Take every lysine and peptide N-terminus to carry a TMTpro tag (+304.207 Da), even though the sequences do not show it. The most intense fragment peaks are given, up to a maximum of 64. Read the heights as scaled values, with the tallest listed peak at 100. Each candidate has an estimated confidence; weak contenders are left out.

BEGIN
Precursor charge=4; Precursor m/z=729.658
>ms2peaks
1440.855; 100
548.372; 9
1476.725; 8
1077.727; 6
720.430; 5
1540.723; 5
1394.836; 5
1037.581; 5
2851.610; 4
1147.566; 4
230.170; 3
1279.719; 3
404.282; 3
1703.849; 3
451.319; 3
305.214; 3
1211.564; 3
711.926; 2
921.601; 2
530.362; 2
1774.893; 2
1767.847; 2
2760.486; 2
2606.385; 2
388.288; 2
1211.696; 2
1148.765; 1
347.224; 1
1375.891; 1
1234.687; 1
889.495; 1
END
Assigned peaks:
* 305.214 = cleaved tag
* 451.319 = y1
* 530.362 = y2-H2O
* 548.372 = y2
* 1077.727 = y4
* 1147.566 = b8-CH4SO
* 1148.765 = y5
* 1211.564 = b8
* 1375.891 = y7
* 1476.725 = b11-CH4SO
* 1540.723 = b11
* 1703.849 = b13-CH4SO
* 1767.847 = b13
* 1774.893 = b14-CH4SO
Likeliest peptide: GRSESQM(ox)DITDINAPKPK (confidence 90%)
PTMs: oxidation on M7
Monoisotopic mass: 2914.6004 Da
Explained intensity: 26%
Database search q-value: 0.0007
From protein: Neprilysin (Mme, Q61391)
Position in protein: 2-19
Species: Mus musculus
Observed mass: 2914.603 Da

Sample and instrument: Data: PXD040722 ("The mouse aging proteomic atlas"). Sample species: Mus musculus. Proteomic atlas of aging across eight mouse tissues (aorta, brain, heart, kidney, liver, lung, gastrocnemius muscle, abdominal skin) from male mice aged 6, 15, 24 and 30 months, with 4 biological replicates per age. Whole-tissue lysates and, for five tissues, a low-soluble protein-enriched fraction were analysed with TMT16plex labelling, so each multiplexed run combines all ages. Sample details: strain: C57BL/6J; genotype: wild type; mixed in run: ages 6, 15, 24 and 30 months. Digestion was done with trypsin. The peptides were measured on Orbitrap Fusion Lumos.